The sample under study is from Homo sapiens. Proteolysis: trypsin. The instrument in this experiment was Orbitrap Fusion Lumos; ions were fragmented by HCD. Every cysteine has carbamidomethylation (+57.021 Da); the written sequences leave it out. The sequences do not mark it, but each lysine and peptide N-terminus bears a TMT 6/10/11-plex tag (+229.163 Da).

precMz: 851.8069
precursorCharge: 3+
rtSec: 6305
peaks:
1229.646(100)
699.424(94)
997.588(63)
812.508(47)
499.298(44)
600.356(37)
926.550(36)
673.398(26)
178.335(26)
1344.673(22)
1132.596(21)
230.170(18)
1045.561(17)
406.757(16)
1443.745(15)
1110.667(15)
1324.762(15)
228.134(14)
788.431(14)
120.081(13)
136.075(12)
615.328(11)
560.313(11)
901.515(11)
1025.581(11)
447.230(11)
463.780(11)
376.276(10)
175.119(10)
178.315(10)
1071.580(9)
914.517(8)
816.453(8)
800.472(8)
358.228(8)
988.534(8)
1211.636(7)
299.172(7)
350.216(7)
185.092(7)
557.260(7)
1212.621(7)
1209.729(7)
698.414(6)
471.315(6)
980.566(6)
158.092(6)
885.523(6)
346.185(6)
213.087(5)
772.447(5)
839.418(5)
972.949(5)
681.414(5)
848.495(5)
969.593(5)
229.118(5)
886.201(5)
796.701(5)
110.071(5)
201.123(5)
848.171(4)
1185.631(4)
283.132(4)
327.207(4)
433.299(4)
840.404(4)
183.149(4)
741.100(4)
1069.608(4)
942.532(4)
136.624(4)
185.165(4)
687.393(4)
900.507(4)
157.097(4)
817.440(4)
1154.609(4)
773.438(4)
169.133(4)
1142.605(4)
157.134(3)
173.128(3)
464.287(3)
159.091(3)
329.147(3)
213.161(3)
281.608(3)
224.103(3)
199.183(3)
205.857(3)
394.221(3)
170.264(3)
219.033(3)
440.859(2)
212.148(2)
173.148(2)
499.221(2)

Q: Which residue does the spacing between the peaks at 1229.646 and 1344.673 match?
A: Spacing 115.027 -> aspartate (D), residue mass 115.027.

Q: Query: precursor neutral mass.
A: Mass (neutral) 2552.399 Da, computed as (m/z − 1.00728) × 3.

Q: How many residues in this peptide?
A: It contains 22 residues.

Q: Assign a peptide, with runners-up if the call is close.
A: QLEVINAIVDPSGSLDLLTGNR (prob. 0.99)

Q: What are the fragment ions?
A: 175.119 is y1; 346.185 is y3; 447.230 is y4; 560.313 is y5; 673.398 is y6; 788.431 is y7; 901.515 is y8; 988.534 is y9; 1045.561 is y10; 1132.596 is y11; 1229.646 is y12; 615.328 is y12++; 1344.673 is y13; 1443.745 is y14; 358.228 is b1; 471.315 is b2; 600.356 is b3; 699.424 is b4; 812.508 is b5; 926.550 is b6; 997.588 is b7; 1110.667 is b8; 1209.729 is b9; 1324.762 is b10; 158.092 is y1-NH3; 1211.636 is y12-H2O; 1212.621 is y12-NH3; 681.414 is b4-H2O; 980.566 is b7-NH3; 969.593 is a7; 157.097 is int. PS-CO; 173.128 is int. SL-CO; 185.092 is int. PS; 185.165 is int. VI-CO; 201.123 is int. SL; 213.087 is int. DP; 213.161 is int. VI; 228.134 is int. IN; 229.118 is int. EV; 299.172 is int. INA; 329.147 is int. PSGS; 230.170 is intact tag

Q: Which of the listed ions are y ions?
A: y1, y3, y4, y5, y6, y7, y8, y9, y10, y11, y12, y13 and y14.

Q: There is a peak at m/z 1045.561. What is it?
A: The peak at m/z 1045.561 is assigned to y10, which represents the last 10 residues (GSLDLLTGNR), charge 1+.